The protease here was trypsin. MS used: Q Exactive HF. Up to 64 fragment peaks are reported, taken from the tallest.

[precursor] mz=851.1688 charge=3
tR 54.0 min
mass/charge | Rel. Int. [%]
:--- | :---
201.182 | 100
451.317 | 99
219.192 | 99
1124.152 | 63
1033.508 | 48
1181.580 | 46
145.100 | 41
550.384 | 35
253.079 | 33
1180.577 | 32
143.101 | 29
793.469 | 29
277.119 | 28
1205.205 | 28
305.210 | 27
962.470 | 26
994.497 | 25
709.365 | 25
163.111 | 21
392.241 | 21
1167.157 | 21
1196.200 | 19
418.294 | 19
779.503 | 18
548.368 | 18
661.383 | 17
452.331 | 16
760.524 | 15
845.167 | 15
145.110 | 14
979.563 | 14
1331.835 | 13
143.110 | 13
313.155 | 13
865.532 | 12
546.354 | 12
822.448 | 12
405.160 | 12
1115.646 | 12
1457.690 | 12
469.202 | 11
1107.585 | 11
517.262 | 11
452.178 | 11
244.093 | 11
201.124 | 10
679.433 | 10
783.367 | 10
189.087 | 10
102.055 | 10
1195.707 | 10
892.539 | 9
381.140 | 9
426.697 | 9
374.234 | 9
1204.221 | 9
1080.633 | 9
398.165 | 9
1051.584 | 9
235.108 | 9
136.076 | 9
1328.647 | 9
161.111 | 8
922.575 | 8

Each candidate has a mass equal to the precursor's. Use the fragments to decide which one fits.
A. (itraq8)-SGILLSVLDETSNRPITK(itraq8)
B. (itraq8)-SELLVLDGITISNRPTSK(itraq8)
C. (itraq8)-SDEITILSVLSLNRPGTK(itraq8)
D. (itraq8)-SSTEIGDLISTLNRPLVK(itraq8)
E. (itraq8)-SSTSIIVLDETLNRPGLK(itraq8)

The answer is D.

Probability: 0.99
Ion assignments: 451.317 = y1, 550.384 = y2, 760.524 = y4, 1331.835 = y9, 779.503 = y11^2, 865.532 = y13^2, 1080.633 = y17^2, 392.241 = b1, 709.365 = b4, 822.448 = b5, 994.497 = b7, 1107.585 = b8, 845.167 = precursor-H2O^3, 102.055 = Imm-E, 305.210 = intact tag